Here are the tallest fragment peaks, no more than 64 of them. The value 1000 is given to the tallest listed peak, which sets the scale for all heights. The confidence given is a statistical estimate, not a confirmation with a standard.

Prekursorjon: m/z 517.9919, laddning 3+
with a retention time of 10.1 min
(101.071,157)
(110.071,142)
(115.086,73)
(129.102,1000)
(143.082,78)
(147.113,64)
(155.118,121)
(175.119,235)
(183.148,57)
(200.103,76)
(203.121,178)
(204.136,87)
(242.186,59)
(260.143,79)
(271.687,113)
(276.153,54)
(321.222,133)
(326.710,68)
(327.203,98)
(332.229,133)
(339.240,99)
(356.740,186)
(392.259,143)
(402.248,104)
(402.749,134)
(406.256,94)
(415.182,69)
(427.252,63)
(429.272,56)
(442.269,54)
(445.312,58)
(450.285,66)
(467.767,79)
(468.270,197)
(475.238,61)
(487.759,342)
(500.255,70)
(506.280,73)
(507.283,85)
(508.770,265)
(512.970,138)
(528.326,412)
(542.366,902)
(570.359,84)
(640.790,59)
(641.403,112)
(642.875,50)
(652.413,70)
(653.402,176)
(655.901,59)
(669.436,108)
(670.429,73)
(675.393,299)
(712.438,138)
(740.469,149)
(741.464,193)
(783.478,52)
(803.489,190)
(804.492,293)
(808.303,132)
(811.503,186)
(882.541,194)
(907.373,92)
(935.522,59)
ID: KLKEAVAAAQPLKGK, very strong
Mods: none | Formula: C70H126N20O19 | Monoisotopic mass: 1550.9508 Da | Intensity explained: 46% | Bonds covered: 12 of 14 | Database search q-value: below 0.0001 | Species: Akkermansia muciniphila | Measured neutral mass: 1550.954 Da
Marked peaks:
m/z 101.07: immonium Q
m/z 129.10: y1-H2O
m/z 147.11: y1
m/z 204.14: y2
m/z 242.19: b2
m/z 271.69: y5^2+
m/z 326.71: b6-NH3^2+
m/z 327.20: y6-NH3^2+
m/z 332.23: y3
m/z 339.24: int(PLK)
m/z 406.26: b8^2+
m/z 442.27: y9^2+
m/z 445.31: y4
m/z 542.37: y5
m/z 570.36: b5
m/z 652.41: b6-NH3
m/z 653.40: y6-NH3
m/z 655.90: y13^2+
m/z 669.44: b6
m/z 670.43: y6
m/z 712.44: y14^2+
m/z 740.47: b7
m/z 741.46: y7
m/z 811.50: b8
m/z 882.54: b9

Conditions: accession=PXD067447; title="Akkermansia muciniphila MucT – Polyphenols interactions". Species of origin: Akkermansia muciniphila ATCC BAA-835. The sample: strain: MucT (ATCC BAA-835); material: cells; medium: basal medium; treatment: vehicle control; time: 12 h. Digestion enzyme: trypsin. Spectra were acquired by HCD fragmentation; the instrument was Orbitrap Exploris 480.